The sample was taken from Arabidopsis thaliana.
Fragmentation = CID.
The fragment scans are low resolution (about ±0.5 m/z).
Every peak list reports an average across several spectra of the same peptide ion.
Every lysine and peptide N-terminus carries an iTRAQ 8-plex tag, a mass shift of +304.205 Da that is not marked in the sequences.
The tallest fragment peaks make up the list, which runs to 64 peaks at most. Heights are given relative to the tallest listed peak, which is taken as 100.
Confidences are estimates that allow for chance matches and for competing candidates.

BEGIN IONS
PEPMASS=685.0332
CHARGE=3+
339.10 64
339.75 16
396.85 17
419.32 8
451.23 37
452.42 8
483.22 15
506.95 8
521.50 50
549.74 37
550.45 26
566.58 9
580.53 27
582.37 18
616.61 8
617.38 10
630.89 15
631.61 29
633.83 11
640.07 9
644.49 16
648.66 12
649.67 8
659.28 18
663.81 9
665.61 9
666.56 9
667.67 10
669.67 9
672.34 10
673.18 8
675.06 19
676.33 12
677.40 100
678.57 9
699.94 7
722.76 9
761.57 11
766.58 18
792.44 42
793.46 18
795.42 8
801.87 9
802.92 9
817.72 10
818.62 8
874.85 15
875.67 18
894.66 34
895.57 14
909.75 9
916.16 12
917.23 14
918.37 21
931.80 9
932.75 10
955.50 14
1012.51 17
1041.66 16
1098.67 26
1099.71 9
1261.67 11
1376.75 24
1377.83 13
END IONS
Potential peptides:
1) NYLAQFGYDPEK - 99%
Modifications: only the fixed ones | Elemental formula: C81[13C]14H141N21[15N]2O27 | Calculated monoisotopic mass: 2052.0778 Da | Explained intensity: 56% | Backbone bonds with an ion: 9 of 11 | From protein: Chloroplastic lipocalin (CHL, Q9STS7) | Position in protein: 280-291
Assigned peaks: 451.23 -> y1; 677.40 -> y3; 792.44 -> y4; 396.85 -> y4(2+); 955.50 -> y5; 1012.51 -> y6; 506.95 -> y6(2+); 644.49 -> y8(2+); 419.32 -> b1; 582.37 -> b2; 766.58 -> b4; 894.66 -> b5; 1041.66 -> b6; 521.50 -> b6(2+); 1098.67 -> b7; 549.74 -> b7(2+); 1261.67 -> b8; 631.61 -> b8(2+); 1376.75 -> b9; 801.87 -> b11(2+); 580.53 -> y2 or y7(2+); 452.42 -> y1 isotope; 678.57 -> y3 isotope; 793.46 -> y4 isotope; 895.57 -> b5 isotope; 1099.71 -> b7 isotope; 1377.83 -> b9 isotope